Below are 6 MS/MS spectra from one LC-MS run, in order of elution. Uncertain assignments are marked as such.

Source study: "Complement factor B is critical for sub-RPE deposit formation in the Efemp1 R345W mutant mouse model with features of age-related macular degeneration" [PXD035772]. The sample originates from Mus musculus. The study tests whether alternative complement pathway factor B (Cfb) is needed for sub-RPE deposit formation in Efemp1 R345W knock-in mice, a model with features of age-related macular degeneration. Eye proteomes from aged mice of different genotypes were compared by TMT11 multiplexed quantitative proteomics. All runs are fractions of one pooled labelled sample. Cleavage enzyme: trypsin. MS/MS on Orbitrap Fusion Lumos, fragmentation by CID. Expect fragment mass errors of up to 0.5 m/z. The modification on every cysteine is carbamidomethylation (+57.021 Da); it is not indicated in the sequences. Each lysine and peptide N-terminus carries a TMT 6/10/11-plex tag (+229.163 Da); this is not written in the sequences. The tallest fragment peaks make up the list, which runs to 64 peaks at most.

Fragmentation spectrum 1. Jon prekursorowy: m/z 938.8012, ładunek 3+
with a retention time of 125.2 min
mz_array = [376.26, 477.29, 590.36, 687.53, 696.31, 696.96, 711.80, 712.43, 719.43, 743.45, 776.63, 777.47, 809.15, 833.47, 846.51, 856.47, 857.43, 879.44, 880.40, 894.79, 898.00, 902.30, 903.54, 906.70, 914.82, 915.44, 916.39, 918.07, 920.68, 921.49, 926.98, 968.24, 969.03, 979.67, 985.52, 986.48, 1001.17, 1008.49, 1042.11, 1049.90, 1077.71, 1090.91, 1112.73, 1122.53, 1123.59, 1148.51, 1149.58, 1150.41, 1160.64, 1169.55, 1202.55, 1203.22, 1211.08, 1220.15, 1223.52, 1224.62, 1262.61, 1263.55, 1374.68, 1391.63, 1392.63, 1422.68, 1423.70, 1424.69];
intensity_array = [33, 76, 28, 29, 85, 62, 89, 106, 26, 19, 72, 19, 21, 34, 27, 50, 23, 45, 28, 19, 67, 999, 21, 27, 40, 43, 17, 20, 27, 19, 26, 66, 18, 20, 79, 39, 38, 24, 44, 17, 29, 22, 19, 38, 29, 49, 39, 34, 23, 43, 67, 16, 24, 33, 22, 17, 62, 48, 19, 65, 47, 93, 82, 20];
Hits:
1. TIQGNIEYNCPATNECEITK via the M+1 peak (confidence 0.98)
Mods: only the fixed ones
Monoisotopic mass: 2812.3777 Da
Intensity explained: 38%
Peaks accounted for: y1 at 376.26; y2 at 477.29; y3 at 590.36; y4 at 719.43; y5 at 879.44; y6 at 1008.49; y7 at 1122.53; y8 at 1223.52; y10 at 1391.63; y10²⁺ at 696.31; y12²⁺ at 833.47; y13²⁺ at 914.82; b6 at 856.47; b7 at 985.52; b8 at 1148.51; b9 at 1262.61; b10 at 1422.68; b10²⁺ at 711.80; b13²⁺ at 846.51; b6 13C at 857.43; y5 13C at 880.40; b7 13C at 986.48; y7 13C at 1123.59; b8 13C at 1149.58; y8 13C at 1224.62; b9 13C at 1263.55; y10 13C at 1392.63; b10 13C at 1423.70

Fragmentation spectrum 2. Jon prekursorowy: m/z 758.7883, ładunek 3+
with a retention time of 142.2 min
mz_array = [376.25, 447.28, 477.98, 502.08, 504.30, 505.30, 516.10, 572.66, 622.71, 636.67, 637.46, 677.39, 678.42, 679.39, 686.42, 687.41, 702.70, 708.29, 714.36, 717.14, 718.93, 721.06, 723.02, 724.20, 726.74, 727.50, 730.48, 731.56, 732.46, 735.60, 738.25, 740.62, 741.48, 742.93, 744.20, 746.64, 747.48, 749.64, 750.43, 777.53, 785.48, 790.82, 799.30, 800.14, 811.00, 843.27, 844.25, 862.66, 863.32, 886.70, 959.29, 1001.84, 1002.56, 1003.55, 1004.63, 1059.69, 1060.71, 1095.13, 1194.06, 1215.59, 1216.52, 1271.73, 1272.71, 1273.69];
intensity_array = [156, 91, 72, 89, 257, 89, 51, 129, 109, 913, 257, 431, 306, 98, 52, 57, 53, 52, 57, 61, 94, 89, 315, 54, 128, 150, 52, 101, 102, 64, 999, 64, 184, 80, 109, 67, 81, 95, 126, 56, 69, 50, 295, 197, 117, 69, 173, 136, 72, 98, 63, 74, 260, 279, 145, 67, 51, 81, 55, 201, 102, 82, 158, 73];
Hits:
1. KVETNLQPEVPGFK via the M+1 peak (confidence 0.99)
Mods: only the fixed ones
Monoisotopic mass: 2272.3400 Da
Intensity explained: 32%
Peaks accounted for: y1 at 376.25; y4 at 677.39; y7 at 1002.56; y7²⁺ at 502.08; y9²⁺ at 622.71; y13²⁺ at 844.25; b2 at 686.42; b5²⁺ at 516.10; b6²⁺ at 572.66; b7 at 1271.73; b7²⁺ at 636.67; b9²⁺ at 749.64; b10²⁺ at 799.30; y11-H2O²⁺ at 721.06; y12-H2O²⁺ at 785.48

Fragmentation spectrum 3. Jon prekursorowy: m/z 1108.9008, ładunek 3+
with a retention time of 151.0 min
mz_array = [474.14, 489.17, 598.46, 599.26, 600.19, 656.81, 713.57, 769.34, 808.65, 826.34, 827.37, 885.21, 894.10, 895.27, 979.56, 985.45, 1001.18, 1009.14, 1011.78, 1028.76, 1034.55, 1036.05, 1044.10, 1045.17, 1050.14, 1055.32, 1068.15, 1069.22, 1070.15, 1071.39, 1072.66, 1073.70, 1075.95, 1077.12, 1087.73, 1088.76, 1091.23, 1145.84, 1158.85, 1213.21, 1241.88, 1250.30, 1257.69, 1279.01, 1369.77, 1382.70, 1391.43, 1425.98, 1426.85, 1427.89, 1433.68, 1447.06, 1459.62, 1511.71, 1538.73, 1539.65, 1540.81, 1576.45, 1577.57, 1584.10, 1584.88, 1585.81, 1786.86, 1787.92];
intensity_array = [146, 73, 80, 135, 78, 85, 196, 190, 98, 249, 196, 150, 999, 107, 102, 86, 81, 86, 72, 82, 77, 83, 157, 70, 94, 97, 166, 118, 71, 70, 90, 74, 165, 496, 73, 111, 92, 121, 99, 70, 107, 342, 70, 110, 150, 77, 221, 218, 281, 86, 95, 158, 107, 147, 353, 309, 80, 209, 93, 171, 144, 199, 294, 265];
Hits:
1. GEQGPAGPP[Oxidation]GFQGLP[Oxidation]GPSGTTGEVGKP[Oxidation]GER (confidence 0.35)
2. something unlisted (confidence 0.65)
Peaks accounted for: y4 at 474.14; y16 at 1786.86; y16²⁺ at 894.10; y23²⁺ at 1250.30; y24²⁺ at 1279.01; y27²⁺ at 1391.43; b6 at 769.34; b7 at 826.34; b14 at 1538.73; y10-NH3 at 1257.69; b14 13C at 1539.65; y16 13C at 1787.92

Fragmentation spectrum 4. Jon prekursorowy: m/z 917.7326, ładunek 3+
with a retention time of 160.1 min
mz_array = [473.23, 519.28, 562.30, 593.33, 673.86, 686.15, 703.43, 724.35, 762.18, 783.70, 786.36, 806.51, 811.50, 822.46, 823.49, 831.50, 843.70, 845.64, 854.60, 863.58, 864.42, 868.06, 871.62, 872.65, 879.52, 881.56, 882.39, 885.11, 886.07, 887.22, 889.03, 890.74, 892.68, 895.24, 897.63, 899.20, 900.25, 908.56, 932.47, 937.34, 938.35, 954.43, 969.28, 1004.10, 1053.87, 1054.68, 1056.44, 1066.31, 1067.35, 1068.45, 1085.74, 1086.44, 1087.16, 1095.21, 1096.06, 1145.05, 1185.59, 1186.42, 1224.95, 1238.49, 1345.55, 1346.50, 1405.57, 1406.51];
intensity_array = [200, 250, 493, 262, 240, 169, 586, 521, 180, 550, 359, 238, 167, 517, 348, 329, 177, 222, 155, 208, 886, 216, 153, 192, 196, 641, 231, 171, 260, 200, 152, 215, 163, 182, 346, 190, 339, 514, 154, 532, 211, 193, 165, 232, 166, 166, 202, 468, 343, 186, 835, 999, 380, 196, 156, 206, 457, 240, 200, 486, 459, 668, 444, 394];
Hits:
1. FANPYSM[Oxidation]ECPELECEEGWTR via the M+1 peak (confidence 0.75)
2. FANP[Oxidation]YSMECPELECEEGWTR via the M+1 peak (confidence 0.15)
Peaks accounted for (top candidate): y4 at 519.28; y7 at 937.34; y8 at 1066.31; y11 at 1405.57; y11²⁺ at 703.43; y12²⁺ at 783.70; y17²⁺ at 1095.21; b3 at 562.30; b5 at 822.46; b7 at 1056.44; b8 at 1185.59; b9 at 1345.55; b11²⁺ at 786.36; b17²⁺ at 1145.05; b18²⁺ at 1238.49; b5 13C at 823.49; y7 13C at 938.35; y8 13C at 1067.35; b8 13C at 1186.42; y11 13C at 1406.51

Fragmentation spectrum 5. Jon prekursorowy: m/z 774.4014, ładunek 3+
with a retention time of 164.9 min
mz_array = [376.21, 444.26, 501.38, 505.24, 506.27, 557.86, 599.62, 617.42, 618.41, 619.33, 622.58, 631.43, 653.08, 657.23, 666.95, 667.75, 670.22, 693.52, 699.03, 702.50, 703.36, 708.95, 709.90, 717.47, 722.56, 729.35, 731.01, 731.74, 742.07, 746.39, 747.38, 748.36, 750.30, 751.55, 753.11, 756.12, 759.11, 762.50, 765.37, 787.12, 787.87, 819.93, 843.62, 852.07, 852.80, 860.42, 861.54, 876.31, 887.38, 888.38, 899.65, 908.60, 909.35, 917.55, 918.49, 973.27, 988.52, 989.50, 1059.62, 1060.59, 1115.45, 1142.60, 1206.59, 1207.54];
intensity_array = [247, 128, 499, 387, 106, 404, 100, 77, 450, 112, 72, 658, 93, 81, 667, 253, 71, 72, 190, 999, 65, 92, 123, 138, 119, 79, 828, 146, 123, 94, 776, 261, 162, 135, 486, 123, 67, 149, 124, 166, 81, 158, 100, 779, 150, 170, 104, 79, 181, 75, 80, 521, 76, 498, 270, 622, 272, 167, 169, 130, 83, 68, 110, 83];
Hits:
1. DEFEHNLM[Oxidation]AAGLELEK via the M+1 peak (confidence 0.99)
Mods: oxidation on M8
Monoisotopic mass: 2319.1822 Da
Intensity explained: 74%
Peaks accounted for: y1 at 376.21; y2 at 505.24; y3 at 618.41; y4 at 747.38; y5 at 860.42; y6 at 917.55; y7 at 988.52; y8 at 1059.62; y9 at 1206.59; y11²⁺ at 717.47; b4 at 750.30; b5 at 887.38; b5²⁺ at 444.26; b6²⁺ at 501.38; b7²⁺ at 557.86; b8²⁺ at 631.43; b9²⁺ at 666.95; b10²⁺ at 702.50; b11²⁺ at 731.01; b13²⁺ at 852.07; b14²⁺ at 908.60; b15²⁺ at 973.27; y4-H2O at 729.35; y2 13C at 506.27; y3 13C at 619.33; y4 13C at 748.36; y5 13C at 861.54; b5 13C at 888.38; y6 13C at 918.49; y7 13C at 989.50; y8 13C at 1060.59; y9 13C at 1207.54

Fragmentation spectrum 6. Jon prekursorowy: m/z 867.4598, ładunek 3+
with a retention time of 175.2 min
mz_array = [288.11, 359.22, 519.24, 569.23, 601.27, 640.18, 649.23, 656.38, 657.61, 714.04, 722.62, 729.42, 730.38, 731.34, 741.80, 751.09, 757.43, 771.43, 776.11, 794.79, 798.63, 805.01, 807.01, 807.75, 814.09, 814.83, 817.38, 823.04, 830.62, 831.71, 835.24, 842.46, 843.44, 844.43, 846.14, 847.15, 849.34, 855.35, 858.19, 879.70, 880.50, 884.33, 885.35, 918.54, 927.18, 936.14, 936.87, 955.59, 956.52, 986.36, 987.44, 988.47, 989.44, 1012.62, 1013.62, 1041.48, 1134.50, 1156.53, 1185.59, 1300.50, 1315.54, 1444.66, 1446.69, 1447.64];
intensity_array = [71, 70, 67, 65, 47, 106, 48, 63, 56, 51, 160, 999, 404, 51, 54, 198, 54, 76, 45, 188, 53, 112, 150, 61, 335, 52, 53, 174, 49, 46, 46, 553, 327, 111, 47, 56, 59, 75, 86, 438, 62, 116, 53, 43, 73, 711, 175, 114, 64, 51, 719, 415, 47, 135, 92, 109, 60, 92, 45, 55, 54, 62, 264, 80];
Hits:
1. EPLSTTEPTEEGSGILPLGSVTR via the M+1 peak (confidence 0.99)
Mods: only the fixed ones
Monoisotopic mass: 2598.3591 Da
Intensity explained: 72%
Peaks accounted for: y5 at 519.24; y7 at 729.42; y8 at 842.46; y9 at 955.59; y10 at 1012.62; y12 at 1156.53; y16²⁺ at 807.01; b1 at 359.22; b3 at 569.23; b4 at 656.38; b5 at 757.43; b7 at 987.44; b9 at 1185.59; b11²⁺ at 722.62; b12²⁺ at 751.09; b13²⁺ at 794.79; b14²⁺ at 823.04; b15²⁺ at 879.70; b16²⁺ at 936.14; b18²⁺ at 1041.48; b12-H2O²⁺ at 741.80; b14-H2O²⁺ at 814.09; y7 13C at 730.38; y8 13C at 843.44; y9 13C at 956.52; b7 13C at 988.47; y10 13C at 1013.62